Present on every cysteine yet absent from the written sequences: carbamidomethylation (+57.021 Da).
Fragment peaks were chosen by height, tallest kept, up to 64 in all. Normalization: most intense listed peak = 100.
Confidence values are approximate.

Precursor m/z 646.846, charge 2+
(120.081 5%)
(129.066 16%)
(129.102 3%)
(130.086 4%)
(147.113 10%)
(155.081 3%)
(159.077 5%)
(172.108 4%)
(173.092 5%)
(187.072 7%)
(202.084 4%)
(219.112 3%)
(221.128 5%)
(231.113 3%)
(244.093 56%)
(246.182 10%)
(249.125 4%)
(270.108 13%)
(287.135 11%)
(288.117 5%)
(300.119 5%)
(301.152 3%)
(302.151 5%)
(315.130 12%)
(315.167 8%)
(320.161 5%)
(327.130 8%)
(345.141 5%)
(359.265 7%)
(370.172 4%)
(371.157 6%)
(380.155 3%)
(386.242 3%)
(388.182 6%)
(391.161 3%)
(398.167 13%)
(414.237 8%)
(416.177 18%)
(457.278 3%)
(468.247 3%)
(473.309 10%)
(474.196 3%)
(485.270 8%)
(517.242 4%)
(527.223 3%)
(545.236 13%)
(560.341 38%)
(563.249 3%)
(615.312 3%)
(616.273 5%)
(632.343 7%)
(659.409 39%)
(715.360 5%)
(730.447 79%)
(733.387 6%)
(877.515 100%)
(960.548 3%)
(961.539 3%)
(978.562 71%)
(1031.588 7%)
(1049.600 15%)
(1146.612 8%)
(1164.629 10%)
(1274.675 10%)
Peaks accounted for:
- 120.081: immonium F
- 129.066: b(2)
- 129.102: y(1)-H2O
- 130.086: y(1)-NH3
- 147.113: y(1)
- 155.081: internal AT-H2O
- 159.077: internal AD-CO
- 173.092: internal AT
- 187.072: internal AD
- 202.084: internal SN
- 219.112: internal FA
- 221.128: internal TF-CO
- 231.113: internal TF-H2O
- 244.093: b(3)
- 246.182: y(2)
- 249.125: internal TF
- 270.108: internal DAT-H2O
- 287.135: a(4)
- 288.117: internal DAT
- 301.152: internal VSN
- 302.151: internal ATF-H2O
- 315.130: b(4)
- 315.167: internal SNL
- 320.161: internal ATF
- 359.265: y(3)
- 388.182: a(5)
- 398.167: b(5)-H2O
- 414.237: internal VSNL
- 416.177: b(5)
- 473.309: y(4)
- 545.236: b(6)-H2O
- 560.341: y(5)
- 563.249: b(6)
- 616.273: b(7)-H2O
- 659.409: y(6)
- 730.447: y(7)
- 877.515: y(8)
- 960.548: y(9)-H2O
- 961.539: y(9)-NH3
- 978.562: y(9)
- 1031.588: y(10)-H2O
- 1049.600: y(10)
- 1146.612: y(11)-H2O
- 1164.629: y(11)
Sequence: GADATFAVSNLVK, 99%
Modified residues: none; Share of listed intensity explained: 88%; Bond coverage: 11 of 12; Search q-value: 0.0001; Order not fixed by the main ion series: G1-A2

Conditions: The study covers Spodoptera frugiperda and Trichoplusia ni. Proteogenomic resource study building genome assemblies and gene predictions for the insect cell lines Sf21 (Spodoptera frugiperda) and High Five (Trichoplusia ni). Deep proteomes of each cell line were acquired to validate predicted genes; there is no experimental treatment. Experimental condition: strain: High Five; material: cells; extract: tryptic peptides, high pH reversed-phase prefractionated; method: MaxQuant Andromeda peak list, HCD FTMS. Peptides were generated by digestion with trypsin. Fragment peaks have been charge-reduced to 1+ wherever their charge could be determined.